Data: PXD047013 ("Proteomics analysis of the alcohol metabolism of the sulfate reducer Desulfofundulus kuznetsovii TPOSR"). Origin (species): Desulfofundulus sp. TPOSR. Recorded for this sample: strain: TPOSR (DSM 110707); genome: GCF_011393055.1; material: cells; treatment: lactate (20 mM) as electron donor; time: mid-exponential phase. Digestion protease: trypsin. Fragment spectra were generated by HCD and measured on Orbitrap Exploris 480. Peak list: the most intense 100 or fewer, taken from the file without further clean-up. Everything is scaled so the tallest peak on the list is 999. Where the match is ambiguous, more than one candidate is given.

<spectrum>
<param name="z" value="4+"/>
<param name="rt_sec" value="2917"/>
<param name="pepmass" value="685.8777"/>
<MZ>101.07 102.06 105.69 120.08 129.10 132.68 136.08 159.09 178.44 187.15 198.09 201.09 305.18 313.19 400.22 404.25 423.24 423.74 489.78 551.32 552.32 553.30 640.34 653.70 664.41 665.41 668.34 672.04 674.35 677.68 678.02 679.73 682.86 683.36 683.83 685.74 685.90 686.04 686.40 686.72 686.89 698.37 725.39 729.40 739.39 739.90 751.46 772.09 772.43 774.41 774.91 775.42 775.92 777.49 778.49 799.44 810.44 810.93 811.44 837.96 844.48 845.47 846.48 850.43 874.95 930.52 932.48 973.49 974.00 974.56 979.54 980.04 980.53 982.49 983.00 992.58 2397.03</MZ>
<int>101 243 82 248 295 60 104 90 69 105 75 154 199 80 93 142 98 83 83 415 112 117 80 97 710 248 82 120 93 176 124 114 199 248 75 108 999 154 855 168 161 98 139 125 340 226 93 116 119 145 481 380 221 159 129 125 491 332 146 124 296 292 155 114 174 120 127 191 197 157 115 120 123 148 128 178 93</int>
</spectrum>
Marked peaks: y3 +GTK 305.18; y4 +V 404.25; y5 +F 551.32; y6 +L 664.41; y7 +I 777.49; y10 +GGT 992.58; b11++ 682.86; b12++ +L 739.39; b13++ +A 774.91; b14++ +A 810.44; b15++ +E 874.95; b18++ +GGT 982.49; y1-H2O 129.10; y10-H2O 974.56; b5-H2O 553.30; b11-NH3++ 674.35; b18-H2O++ 973.49; internal EA 201.09; Imm-E 102.06; Imm-F 120.08; Imm-Y 136.08; y5 isotope 552.32; y6 isotope 665.41; b11++ isotope 683.36; b12++ isotope 739.90; b13++ isotope 775.42; b13++ 2nd isotope 775.92; y7 isotope 778.49; b18-H2O++ isotope 974.00; b18++ isotope 983.00
Peptide call: KIEEAYNFVRNLAAEGGTILFVGTK, 90%
PTMs: none | Chemical formula: C125H198N32O37 | Monoisotopic mass: 2739.4596 Da | Error: +8.1 ppm | Matched intensity: 49% | Bond coverage: 10 of 24 | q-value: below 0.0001 | Protein match: Small ribosomal subunit protein uS2 (rpsB, A0A1M6B2R9) | Residues: 49-73